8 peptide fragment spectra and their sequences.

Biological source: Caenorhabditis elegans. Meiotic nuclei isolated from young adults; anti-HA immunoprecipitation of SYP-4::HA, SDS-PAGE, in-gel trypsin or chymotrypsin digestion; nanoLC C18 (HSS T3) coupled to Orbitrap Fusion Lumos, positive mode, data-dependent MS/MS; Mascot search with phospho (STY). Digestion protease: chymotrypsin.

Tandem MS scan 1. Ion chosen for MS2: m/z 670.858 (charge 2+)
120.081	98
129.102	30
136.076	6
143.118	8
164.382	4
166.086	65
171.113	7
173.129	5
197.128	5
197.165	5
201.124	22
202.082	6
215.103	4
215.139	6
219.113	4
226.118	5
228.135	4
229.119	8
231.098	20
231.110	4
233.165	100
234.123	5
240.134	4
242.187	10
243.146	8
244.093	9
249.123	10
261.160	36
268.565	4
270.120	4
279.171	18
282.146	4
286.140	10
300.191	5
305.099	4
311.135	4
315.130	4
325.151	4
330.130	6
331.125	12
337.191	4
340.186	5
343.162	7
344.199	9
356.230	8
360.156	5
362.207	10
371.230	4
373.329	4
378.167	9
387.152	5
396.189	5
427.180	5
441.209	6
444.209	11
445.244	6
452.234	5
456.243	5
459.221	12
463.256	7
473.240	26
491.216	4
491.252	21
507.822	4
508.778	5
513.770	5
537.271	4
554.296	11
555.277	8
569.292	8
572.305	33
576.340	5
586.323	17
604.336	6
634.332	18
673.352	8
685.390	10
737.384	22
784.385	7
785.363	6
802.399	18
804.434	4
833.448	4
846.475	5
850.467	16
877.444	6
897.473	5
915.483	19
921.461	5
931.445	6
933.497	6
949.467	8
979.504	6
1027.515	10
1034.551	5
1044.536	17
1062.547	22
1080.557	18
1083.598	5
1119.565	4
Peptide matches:
* IFTEIKNSELF, 99%
Molecular formula: C63H97N13O19
Monoisotopic mass: 1339.7024 Da
Bonds covered: 8 of 10
From protein: RRM domain-containing protein (hrpr-1, Q9NLD1)
Species: Caenorhabditis elegans
Matched peaks: 166.09 is y1; 279.17 is y2; 737.38 is y6; 850.47 is y7; 979.50 is y8; 1080.56 is y9; 261.16 is b2; 362.21 is b3; 491.25 is b4; 604.34 is b5; 846.48 is b7; 933.50 is b8; 1062.55 is b9; 833.45 is y7-NH3; 344.20 is b3-H2O; 473.24 is b4-H2O; 586.32 is b5-H2O; 1044.54 is b9-H2O; 233.17 is a2; 463.26 is a4; 576.34 is a5; 1034.55 is a9; 202.08 is int(NS); 231.10 is int(TE); 242.19 is int(IK); 243.15 is int(KN); 249.12 is int(FT); 331.13 is int(NSE); 356.23 is int(IKN); 360.16 is int(FTE-H2O); 371.23 is int(EIK); 378.17 is int(FTE); 444.21 is int(NSEL); 459.22 is int(KNSE); 120.08 is imm F

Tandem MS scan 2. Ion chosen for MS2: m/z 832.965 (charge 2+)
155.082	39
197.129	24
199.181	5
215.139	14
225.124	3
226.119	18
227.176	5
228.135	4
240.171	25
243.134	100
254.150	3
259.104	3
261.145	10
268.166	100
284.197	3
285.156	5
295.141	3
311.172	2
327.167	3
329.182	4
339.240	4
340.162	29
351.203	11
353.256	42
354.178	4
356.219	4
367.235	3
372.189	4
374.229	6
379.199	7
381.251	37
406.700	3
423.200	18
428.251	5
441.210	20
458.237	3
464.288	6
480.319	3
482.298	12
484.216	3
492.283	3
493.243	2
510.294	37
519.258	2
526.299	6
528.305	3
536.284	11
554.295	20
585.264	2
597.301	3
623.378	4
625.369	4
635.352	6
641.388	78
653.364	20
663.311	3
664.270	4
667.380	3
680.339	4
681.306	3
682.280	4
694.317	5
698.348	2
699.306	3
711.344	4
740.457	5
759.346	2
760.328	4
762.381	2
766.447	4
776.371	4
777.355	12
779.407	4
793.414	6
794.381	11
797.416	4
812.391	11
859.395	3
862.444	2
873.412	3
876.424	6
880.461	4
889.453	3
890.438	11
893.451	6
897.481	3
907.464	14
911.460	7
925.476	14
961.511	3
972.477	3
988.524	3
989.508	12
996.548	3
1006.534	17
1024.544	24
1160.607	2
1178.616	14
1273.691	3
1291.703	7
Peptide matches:
* INGSPQNTLVPGLIEL, 99%
Molecular formula: C74H125N19O24
Monoisotopic mass: 1663.9145 Da
Bonds covered: 11 of 15
From protein: Inositol-3-phosphate synthase (inos-1, G5ED01)
Species: Caenorhabditis elegans
Matched peaks: 261.15 is y2; 374.23 is y3; 641.39 is y6; 740.46 is y7; 228.14 is b2; 285.16 is b3; 372.19 is b4; 597.30 is b6; 711.34 is b7; 812.39 is b8; 925.48 is b9; 1024.54 is b10; 1178.62 is b12; 1291.70 is b13; 243.13 is y2-H2O; 356.22 is y3-H2O; 623.38 is y6-H2O; 354.18 is b4-H2O; 694.32 is b7-NH3; 794.38 is b8-H2O; 907.46 is b9-H2O; 1006.53 is b10-H2O; 1160.61 is b12-H2O; 1273.69 is b13-H2O; 897.48 is a9; 996.55 is a10; 254.15 is int(VPG); 259.10 is int(NGS); 268.17 is int(PGL); 284.20 is int(GLI); 311.17 is int(NTL-H2O); 329.18 is int(NTL); 340.16 is int(PQN); 367.24 is int(LVPG); 381.25 is int(PGLI); 428.25 is int(NTLV); 441.21 is int(PQNT); 510.29 is int(PGLIE); 554.30 is int(PQNTL); 653.36 is int(PQNTLV)

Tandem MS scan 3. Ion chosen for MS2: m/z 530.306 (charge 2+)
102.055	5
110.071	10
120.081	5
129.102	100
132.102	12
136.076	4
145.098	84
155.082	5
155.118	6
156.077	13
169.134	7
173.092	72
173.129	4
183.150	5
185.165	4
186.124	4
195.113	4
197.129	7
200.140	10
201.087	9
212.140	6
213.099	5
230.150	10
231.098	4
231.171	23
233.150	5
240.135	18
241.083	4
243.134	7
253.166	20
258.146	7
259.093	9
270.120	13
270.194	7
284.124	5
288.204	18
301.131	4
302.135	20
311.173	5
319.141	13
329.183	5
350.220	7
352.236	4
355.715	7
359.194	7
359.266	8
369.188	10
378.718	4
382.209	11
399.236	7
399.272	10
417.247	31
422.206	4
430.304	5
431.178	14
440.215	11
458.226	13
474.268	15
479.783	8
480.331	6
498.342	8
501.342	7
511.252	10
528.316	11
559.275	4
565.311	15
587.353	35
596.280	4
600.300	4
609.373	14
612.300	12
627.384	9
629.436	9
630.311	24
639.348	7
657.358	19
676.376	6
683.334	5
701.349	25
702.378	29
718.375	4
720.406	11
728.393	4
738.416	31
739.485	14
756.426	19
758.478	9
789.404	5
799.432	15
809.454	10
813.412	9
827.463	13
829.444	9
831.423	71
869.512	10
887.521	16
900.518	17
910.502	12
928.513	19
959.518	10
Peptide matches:
* TAEEKAAKVL, 99%
Molecular formula: C46H82N12O16
Monoisotopic mass: 1058.5972 Da
Bonds covered: 9 of 9
From protein: UBX domain-containing protein 1 (ubxn-1, Q9TXH9)
Species: Caenorhabditis elegans
Matched peaks: 132.10 is y1; 231.17 is y2; 359.27 is y3; 430.30 is y4; 501.34 is y5; 629.44 is y6; 758.48 is y7; 887.52 is y8; 479.78 is y9++; 173.09 is b2; 302.14 is b3; 431.18 is b4; 559.28 is b5; 630.31 is b6; 701.35 is b7; 829.44 is b8; 928.51 is b9; 869.51 is y8-H2O; 155.08 is b2-H2O; 284.12 is b3-H2O; 612.30 is b6-H2O; 683.33 is b7-H2O; 910.50 is b9-H2O; 145.10 is a2; 900.52 is a9; 311.17 is int(EKA-H2O); 329.18 is int(EKA); 399.27 is int(KAAK); 458.23 is int(AEEK); 102.06 is imm E

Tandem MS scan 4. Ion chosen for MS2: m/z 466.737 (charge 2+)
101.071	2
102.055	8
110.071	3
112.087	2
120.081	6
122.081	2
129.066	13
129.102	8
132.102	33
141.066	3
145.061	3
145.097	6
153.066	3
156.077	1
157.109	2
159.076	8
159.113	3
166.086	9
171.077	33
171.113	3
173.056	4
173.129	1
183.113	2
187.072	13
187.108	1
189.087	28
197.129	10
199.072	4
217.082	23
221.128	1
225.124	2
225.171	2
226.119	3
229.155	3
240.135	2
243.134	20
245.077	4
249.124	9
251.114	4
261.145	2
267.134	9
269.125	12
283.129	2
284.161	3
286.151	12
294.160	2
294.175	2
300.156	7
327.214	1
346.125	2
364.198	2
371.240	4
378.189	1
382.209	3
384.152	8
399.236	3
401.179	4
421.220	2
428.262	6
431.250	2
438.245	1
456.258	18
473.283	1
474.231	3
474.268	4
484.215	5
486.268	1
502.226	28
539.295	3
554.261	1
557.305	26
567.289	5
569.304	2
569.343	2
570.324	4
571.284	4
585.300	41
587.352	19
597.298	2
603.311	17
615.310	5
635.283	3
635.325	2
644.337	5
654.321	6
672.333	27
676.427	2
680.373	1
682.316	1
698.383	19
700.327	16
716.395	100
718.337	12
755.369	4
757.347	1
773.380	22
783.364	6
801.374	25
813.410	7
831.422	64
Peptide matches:
* TDERIGEL, 99%
Molecular formula: C38H65N11O16
Monoisotopic mass: 931.4611 Da
Bonds covered: 7 of 7
Matched peaks: 132.10 is y1; 261.15 is y2; 431.25 is y4; 587.35 is y5; 716.40 is y6; 831.42 is y7; 217.08 is b2; 346.13 is b3; 502.23 is b4; 615.31 is b5; 672.33 is b6; 801.37 is b7; 243.13 is y2-H2O; 300.16 is y3-H2O; 569.34 is y5-H2O; 570.32 is y5-NH3; 698.38 is y6-H2O; 813.41 is y7-H2O; 199.07 is b2-H2O; 484.22 is b4-H2O; 597.30 is b5-H2O; 654.32 is b6-H2O; 783.36 is b7-H2O; 189.09 is a2; 474.23 is a4; 644.34 is a6; 773.38 is a7; 159.08 is int(GE-CO); 171.11 is int(IG); 187.07 is int(GE); 245.08 is int(DE); 286.15 is int(ER); 327.21 is int(RIG); 399.24 is int(ERI); 401.18 is int(DER); 456.26 is int(ERIG); 102.06 is imm E; 112.09 is imm R-NH3

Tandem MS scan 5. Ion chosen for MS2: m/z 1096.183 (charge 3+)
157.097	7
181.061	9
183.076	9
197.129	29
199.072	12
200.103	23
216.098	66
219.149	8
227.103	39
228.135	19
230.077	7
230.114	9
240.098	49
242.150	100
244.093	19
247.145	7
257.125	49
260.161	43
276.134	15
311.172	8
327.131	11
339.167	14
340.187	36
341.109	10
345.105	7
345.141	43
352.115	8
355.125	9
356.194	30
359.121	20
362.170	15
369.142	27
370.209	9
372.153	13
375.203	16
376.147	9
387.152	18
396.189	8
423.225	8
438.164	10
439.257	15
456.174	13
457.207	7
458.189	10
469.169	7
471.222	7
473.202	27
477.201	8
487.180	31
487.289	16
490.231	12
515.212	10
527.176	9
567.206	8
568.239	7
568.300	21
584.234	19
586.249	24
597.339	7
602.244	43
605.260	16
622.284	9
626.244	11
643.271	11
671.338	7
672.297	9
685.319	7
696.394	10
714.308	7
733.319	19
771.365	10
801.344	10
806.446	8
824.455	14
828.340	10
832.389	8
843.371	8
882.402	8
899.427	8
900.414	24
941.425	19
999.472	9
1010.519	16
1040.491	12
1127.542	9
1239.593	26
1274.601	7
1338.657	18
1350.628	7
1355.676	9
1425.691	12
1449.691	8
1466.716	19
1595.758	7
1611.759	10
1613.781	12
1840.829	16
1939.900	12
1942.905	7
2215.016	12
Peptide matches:
* SQEQEPEIVEKQADNDVQFVDDQQVGAQL, 99%
Molecular formula: C138H216N38O55
Monoisotopic mass: 3285.5273 Da
Bonds covered: 14 of 28
From protein: Synaptonemal complex protein 4 (syp-4, Q9N5K3)
Species: Caenorhabditis elegans
Matched peaks: 260.16 is y2; 487.29 is y5; 216.10 is b2; 345.14 is b3; 473.20 is b4; 602.24 is b5; 828.34 is b7; 941.43 is b8; 1040.49 is b9; 1425.69 is b12; 1611.76 is b14; 1840.83 is b16; 1939.90 is b17; 2215.02 is b19; 242.15 is y2-H2O; 370.21 is y4-H2O; 199.07 is b2-NH3; 327.13 is b3-H2O; 456.17 is b4-NH3; 584.23 is b5-H2O; 228.14 is int(VGA); 257.13 is int(GAQ); 340.19 is int(PEI); 345.11 is int(DND); 356.19 is int(QQV); 359.12 is int(DDQ); 362.17 is int(FVD); 369.14 is int(EQE-H2O); 372.15 is int(DQQ); 375.20 is int(VQF); 387.15 is int(EQE); 439.26 is int(PEIV); 457.21 is int(NDVQ); 458.19 is int(VDDQ); 471.22 is int(DQQV); 477.20 is int(FVDD); 487.18 is int(DDQQ); 490.23 is int(DVQF); 515.21 is int(QEQE); 568.30 is int(PEIVE); 696.39 is int(PEIVEK)

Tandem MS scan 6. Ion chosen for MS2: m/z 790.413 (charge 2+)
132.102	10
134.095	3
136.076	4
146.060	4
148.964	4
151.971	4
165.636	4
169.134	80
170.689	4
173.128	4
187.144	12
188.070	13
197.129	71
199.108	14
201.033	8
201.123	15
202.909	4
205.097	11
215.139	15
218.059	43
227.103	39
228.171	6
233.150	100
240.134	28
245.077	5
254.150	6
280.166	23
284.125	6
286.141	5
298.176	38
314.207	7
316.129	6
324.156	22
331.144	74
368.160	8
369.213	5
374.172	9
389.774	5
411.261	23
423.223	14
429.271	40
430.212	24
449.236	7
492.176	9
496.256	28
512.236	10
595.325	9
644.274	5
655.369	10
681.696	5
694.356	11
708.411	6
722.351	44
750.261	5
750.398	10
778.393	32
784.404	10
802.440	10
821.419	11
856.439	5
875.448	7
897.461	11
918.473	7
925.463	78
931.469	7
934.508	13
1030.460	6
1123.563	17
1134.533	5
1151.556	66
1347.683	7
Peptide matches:
* GC[Carbamidomethyl]LVKGYFPEPVTL, 99%
Molecular formula: C74H114N16O20S
Monoisotopic mass: 1578.8116 Da
Bonds covered: 8 of 13
Matched peaks: 132.10 is y1; 233.15 is y2; 429.27 is y4; 655.37 is y6; 802.44 is y7; 218.06 is b2; 331.14 is b3; 430.21 is b4; 778.39 is b7; 925.46 is b8; 1151.56 is b10; 1347.68 is b12; 215.14 is y2-H2O; 314.21 is y3-H2O; 411.26 is y4-H2O; 1134.53 is b10-NH3; 750.40 is a7; 897.46 is a8; 1123.56 is a10; 169.13 is int(PV-CO); 173.13 is int(VT-CO); 197.13 is int(PV); 199.11 is int(PE-CO); 201.12 is int(VT); 227.10 is int(PE); 228.17 is int(VK); 280.17 is int(PVT-H2O); 298.18 is int(PVT); 324.16 is int(PEP); 368.16 is int(GYF); 374.17 is int(FPE); 423.22 is int(PEPV); 496.26 is int(KGYF); 136.08 is imm Y

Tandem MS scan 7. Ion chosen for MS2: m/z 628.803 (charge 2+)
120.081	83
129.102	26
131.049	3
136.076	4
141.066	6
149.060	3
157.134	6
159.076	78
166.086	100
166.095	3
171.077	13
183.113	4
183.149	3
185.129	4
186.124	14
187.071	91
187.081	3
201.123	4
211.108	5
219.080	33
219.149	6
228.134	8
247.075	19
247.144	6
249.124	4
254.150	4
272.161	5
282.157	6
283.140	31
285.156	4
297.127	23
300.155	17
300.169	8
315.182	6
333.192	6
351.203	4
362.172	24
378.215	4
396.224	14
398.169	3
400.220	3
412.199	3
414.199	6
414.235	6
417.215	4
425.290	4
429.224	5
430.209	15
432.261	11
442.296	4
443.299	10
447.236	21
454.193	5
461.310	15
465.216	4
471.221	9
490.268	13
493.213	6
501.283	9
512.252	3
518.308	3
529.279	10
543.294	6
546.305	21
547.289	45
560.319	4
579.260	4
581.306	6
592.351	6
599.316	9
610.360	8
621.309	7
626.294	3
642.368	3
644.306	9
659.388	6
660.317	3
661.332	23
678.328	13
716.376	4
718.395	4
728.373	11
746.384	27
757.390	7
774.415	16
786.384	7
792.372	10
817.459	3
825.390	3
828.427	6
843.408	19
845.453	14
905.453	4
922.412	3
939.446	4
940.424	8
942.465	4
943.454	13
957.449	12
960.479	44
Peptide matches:
* DALNGKFVDMF, 99%
Molecular formula: C57H85N13O17S
Monoisotopic mass: 1255.5907 Da
Bonds covered: 9 of 10
From protein: Chaperonin homolog Hsp-60, mitochondrial (hsp-60, P50140)
Species: Caenorhabditis elegans
Matched peaks: 166.09 is y1; 297.13 is y2; 786.38 is y6; 843.41 is y7; 957.45 is y8; 187.07 is b2; 300.16 is b3; 414.20 is b4; 471.22 is b5; 599.32 is b6; 746.38 is b7; 845.45 is b8; 960.48 is b9; 493.21 is y4-H2O; 825.39 is y7-H2O; 939.45 is y8-H2O; 940.42 is y8-NH3; 454.19 is b5-NH3; 581.31 is b6-H2O; 728.37 is b7-H2O; 828.43 is b8-NH3; 942.47 is b9-H2O; 943.45 is b9-NH3; 159.08 is a2; 272.16 is a3; 817.46 is a8; 157.13 is int(AL-CO); 185.13 is int(AL); 186.12 is int(GK); 219.08 is int(DM-CO); 219.15 is int(FV-CO); 228.13 is int(LN); 247.08 is int(DM); 247.14 is int(FV); 285.16 is int(LNG); 300.17 is int(NGK); 333.19 is int(GKF); 362.17 is int(FVD); 432.26 is int(GKFV); 447.24 is int(NGKF); 490.27 is int(KFVD); 120.08 is imm F

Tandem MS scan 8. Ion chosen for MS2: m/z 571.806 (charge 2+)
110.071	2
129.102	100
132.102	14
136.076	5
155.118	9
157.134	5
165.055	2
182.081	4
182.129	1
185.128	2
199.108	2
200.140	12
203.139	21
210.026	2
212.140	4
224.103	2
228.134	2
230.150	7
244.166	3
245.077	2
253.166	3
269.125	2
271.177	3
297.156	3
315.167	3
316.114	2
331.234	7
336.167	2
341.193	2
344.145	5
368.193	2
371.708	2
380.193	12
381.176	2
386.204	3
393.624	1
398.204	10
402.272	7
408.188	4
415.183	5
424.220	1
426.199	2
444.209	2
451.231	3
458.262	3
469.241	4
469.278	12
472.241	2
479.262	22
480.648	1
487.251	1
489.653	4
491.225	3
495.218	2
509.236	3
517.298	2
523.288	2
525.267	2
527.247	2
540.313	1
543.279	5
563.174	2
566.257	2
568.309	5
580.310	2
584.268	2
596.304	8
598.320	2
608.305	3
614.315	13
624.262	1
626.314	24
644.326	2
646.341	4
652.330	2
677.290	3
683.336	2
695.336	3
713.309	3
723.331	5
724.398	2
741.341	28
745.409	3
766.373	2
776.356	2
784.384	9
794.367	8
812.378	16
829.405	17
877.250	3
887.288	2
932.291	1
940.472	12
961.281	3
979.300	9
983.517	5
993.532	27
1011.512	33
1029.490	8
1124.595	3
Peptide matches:
* [Gln->pyro-Glu]-QGTKVEDAKAL, 99%
Molecular formula: C49H83N13O18
Monoisotopic mass: 1141.5979 Da
Bonds covered: 7 of 10
From protein: Succinate--CoA ligase [ADP-forming] subunit beta, mitochondrial (suca-1, P53588)
Species: Caenorhabditis elegans
Matched peaks: 132.10 is y1; 203.14 is y2; 331.23 is y3; 402.27 is y4; 517.30 is y5; 646.34 is y6; 745.41 is y7; 398.20 is b4; 626.31 is b6; 741.34 is b7; 812.38 is b8; 940.47 is b9; 1011.51 is b10; 185.13 is y2-H2O; 380.19 is b4-H2O; 381.18 is b4-NH3; 479.26 is b5-H2O; 608.31 is b6-H2O; 723.33 is b7-H2O; 794.37 is b8-H2O; 598.32 is a6; 784.38 is a8; 983.52 is a10; 271.18 is int(AKA); 315.17 is int(DAK); 316.11 is int(EDA); 344.15 is int(VED); 386.20 is int(DAKA); 415.18 is int(VEDA); 444.21 is int(EDAK); 458.26 is int(TKVE); 472.24 is int(KVED)